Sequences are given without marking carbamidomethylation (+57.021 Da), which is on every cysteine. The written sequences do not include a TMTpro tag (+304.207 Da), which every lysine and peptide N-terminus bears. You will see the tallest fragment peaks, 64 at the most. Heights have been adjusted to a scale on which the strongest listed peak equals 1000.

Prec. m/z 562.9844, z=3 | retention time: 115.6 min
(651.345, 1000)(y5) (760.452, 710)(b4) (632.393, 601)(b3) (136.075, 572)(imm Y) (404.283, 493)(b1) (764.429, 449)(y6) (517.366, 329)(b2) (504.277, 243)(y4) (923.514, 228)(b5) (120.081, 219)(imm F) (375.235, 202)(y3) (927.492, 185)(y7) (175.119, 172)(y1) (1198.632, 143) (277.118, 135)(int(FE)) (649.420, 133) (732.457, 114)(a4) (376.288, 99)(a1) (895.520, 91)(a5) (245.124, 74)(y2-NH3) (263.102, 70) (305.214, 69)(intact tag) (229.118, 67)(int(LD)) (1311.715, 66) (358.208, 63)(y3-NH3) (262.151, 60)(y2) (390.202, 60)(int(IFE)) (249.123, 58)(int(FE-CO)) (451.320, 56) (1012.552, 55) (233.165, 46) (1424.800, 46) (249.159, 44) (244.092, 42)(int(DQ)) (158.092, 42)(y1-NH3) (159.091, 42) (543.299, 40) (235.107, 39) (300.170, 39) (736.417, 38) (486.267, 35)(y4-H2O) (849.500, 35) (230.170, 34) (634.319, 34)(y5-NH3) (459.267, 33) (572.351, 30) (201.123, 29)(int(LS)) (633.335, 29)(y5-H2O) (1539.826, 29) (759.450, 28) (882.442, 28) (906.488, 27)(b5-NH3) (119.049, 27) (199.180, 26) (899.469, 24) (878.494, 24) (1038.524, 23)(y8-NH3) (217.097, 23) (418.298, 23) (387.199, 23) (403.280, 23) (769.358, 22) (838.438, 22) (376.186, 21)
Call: VLDQYIFELSR [99%]
Modified residues: only the fixed ones
Chemical formula: C72[13C]7H124N16[15N]2O22
Monoisotopic mass: 1685.9313 Da
Intensity explained: 83%
Bond coverage: 10 of 10
Protein: Vitamin D-binding protein (GC, Q3MHN5)
Location: 341-351
Species: Bos taurus
Precursor neutral mass: 1685.931 Da
Residues whose order the peaks leave open: none

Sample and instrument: Species of origin: Mus musculus. Cleaved with trypsin. The data come from Orbitrap Fusion Lumos.